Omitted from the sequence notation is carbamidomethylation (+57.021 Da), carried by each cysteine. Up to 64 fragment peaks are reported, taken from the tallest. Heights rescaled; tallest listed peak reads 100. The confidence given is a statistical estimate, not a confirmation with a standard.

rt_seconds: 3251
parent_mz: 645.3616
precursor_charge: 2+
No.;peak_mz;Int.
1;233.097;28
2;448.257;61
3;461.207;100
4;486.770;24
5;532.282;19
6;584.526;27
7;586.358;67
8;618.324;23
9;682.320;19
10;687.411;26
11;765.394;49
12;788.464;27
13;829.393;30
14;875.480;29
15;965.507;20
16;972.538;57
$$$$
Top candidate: IGFPSTTPAK(+72.02)AK
Match confidence: very low, 35%
Lower-ranked matches: another sequence or form, moderate, 65%
Measured neutral mass: 1288.709 Da
Fragment matches:
mz,ion
586.358,y5
687.411,y6
788.464,y7
875.480,y8
972.538,y9
486.770,y9^2

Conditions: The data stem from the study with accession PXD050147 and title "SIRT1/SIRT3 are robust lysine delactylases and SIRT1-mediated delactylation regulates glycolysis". The sample originates from Homo sapiens. The sample: strain: HepG2; material: cells; health: hepatoblastoma; genotype: SIRT1 knockout; extract: lysine lactylation peptide enrichment (pan anti-Kla). Enzyme used for proteolysis: trypsin. Acquisition: HCD on Q Exactive HF.